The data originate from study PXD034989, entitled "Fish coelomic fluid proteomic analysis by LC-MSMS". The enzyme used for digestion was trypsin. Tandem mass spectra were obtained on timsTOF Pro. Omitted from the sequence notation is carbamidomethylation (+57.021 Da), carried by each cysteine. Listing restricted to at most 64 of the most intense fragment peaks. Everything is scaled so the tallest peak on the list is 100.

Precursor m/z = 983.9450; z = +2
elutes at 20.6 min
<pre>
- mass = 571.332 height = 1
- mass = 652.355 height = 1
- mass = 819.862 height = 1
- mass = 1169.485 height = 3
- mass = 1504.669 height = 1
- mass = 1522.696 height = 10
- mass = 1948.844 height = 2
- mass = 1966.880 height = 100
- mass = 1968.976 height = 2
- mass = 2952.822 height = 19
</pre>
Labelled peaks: 1169.485 y10, 1522.696 y13, 1504.669 y13-H2O, 1966.880 precursor
Candidates:
1. SELDPQKPYNCEASNSK (prob. 0.60)
2. something else (prob. 0.40)